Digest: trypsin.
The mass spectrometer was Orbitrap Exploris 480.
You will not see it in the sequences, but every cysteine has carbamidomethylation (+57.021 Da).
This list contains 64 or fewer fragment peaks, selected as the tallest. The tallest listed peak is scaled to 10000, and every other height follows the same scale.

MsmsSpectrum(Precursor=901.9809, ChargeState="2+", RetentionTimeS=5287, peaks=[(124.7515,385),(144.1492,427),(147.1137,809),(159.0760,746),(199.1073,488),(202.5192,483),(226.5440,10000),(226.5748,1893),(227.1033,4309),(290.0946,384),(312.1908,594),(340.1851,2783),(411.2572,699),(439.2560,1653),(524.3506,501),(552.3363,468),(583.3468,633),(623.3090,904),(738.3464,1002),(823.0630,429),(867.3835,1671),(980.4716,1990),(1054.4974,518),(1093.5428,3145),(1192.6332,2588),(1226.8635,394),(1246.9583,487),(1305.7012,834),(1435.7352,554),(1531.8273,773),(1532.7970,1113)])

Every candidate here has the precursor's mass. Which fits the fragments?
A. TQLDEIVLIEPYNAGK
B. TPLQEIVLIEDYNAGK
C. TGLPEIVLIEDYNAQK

Candidate C.

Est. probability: 0.99
Peak annotations:
- 147.1137: y1
- 623.3090: y5
- 738.3464: y6
- 867.3835: y7
- 980.4716: y8
- 1093.5428: y9
- 1192.6332: y10
- 1305.7012: y11
- 1531.8273: y13
- 159.0760: b2
- 340.1851: LPE internal
- 439.2560: PEIV internal
- 552.3363: PEIVL internal